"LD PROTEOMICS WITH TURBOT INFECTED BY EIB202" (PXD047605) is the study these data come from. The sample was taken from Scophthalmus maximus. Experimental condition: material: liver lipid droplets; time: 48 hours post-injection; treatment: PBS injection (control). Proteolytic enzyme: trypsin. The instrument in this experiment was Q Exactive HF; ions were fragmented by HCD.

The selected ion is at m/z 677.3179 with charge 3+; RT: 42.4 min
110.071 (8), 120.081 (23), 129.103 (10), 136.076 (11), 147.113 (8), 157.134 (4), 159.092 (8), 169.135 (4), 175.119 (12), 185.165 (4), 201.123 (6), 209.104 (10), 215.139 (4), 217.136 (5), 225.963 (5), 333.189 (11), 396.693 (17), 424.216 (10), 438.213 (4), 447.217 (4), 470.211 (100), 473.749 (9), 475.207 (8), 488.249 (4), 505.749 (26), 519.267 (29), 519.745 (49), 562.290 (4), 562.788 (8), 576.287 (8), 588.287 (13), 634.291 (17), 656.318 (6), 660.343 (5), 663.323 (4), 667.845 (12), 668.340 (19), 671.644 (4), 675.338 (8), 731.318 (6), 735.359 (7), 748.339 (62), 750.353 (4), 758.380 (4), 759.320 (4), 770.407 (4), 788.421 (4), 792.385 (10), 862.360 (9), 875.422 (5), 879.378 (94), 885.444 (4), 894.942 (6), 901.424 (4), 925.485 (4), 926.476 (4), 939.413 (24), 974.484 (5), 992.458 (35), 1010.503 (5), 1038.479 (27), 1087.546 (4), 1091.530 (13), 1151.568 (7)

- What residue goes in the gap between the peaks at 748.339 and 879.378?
  With a residue mass of 131.040, methionine (M) matches the gap of 131.039.

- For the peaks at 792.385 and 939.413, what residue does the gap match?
  A residue mass of 147.035, that of methionine (M) with oxidation, matches the observed gap of 147.028.

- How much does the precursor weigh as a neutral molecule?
  It comes to 2028.932 Da, via (m/z − 1.00728) × 3.

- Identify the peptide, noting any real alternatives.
  AHEHIFGM(+15.99)VLMNDWSAR
Estimated probability: 99%
Runners-up: none

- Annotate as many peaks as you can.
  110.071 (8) [Imm-H], 120.081 (23) [Imm-F], 129.103 (10) [none], 136.076 (11) [none], 147.113 (8) [none], 157.134 (4) [none], 159.092 (8) [Imm-W], 169.135 (4) [none], 175.119 (12) [y1], 185.165 (4) [none], 201.123 (6) [none], 209.104 (10) [b2], 215.139 (4) [none], 217.136 (5) [none], 225.963 (5) [none], 333.189 (11) [y3], 396.693 (17) [b7²⁺], 424.216 (10) [none], 438.213 (4) [none], 447.217 (4) [none], 470.211 (100) [b8²⁺], 473.749 (9) [none], 475.207 (8) [b4], 488.249 (4) [none], 505.749 (26) [none], 519.267 (29) [y4], 519.745 (49) [b9²⁺], 562.290 (4) [none], 562.788 (8) [none], 576.287 (8) [b10²⁺], 588.287 (13) [b5], 634.291 (17) [y5], 656.318 (6) [none], 660.343 (5) [none], 663.323 (4) [none], 667.845 (12) [none], 668.340 (19) [none], 671.644 (4) [precursor-NH3³⁺], 675.338 (8) [none], 731.318 (6) [y6-NH3], 735.359 (7) [b6], 748.339 (62) [y6], 750.353 (4) [none], 758.380 (4) [none], 759.320 (4) [none], 770.407 (4) [none], 788.421 (4) [none], 792.385 (10) [b7], 862.360 (9) [y7-NH3], 875.422 (5) [b8-CH4SO], 879.378 (94) [y7], 885.444 (4) [none], 894.942 (6) [none], 901.424 (4) [none], 925.485 (4) [none], 926.476 (4) [none], 939.413 (24) [b8], 974.484 (5) [b9-CH4SO], 992.458 (35) [y8], 1010.503 (5) [none], 1038.479 (27) [b9], 1087.546 (4) [none], 1091.530 (13) [y9], 1151.568 (7) [b10]

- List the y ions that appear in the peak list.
  y1, y3, y4, y5, y6, y7, y8 and y9.